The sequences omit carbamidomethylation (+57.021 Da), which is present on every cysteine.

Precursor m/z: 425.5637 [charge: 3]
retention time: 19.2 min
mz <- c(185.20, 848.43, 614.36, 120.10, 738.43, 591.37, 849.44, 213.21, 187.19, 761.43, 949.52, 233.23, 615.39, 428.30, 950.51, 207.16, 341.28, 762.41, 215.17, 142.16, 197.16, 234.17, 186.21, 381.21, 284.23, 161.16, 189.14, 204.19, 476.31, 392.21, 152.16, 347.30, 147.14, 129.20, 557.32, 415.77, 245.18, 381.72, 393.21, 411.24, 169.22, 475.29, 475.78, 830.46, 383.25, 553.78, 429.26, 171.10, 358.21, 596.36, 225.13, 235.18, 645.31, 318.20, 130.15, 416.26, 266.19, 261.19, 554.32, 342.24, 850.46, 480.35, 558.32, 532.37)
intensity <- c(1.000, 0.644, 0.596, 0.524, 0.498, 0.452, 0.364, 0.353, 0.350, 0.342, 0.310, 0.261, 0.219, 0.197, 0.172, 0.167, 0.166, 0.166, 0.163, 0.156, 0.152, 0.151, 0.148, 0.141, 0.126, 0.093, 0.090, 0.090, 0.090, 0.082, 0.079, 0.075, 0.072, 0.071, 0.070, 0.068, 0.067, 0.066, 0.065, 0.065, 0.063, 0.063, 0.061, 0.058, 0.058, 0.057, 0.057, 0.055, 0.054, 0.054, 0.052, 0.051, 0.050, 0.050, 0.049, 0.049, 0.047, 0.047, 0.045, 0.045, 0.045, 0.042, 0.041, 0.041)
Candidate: LVLTSFGESHGK (almost certain, 99%)
Modifications: none
Formula: C57H91N15O18
Calculated mass: 1273.6667 Da
Mass error: +2.1 ppm
Cleavages seen: 10 of 11
Protein match: Chorismate synthase (aroC, A9A230)
Measured neutral mass: 1273.669 Da
Peak identities: 120.10 [immonium F], 129.20 [y1-H2O], 147.14 [y1], 185.20 [a2], 187.19 [y2-NH3], 204.19 [y2], 213.21 [b2], 341.28 [y3], 381.21 [y7++], 411.24 [y4-NH3], 428.30 [y4], 429.26 [y4 iso1], 475.29 [y9++], 557.32 [y5], 596.36 [y6-H2O], 614.36 [y6], 615.39 [y6 iso1], 761.43 [y7], 762.41 [y7 iso1], 830.46 [y8-H2O], 848.43 [y8], 849.44 [y8 iso1], 949.52 [y9], 950.51 [y9 iso1]

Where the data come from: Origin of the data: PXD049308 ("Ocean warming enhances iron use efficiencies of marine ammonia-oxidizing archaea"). Sample organism: Nitrosopumilus maritimus SCM1. Recorded for this sample: strain: SCM1; material: whole cells; medium: trace metal clean medium with 1 mM ammonia. The sample was digested using trypsin. Instrument for these spectra: Orbitrap Fusion. Fragment masses are of low resolution, good to about 0.5 m/z.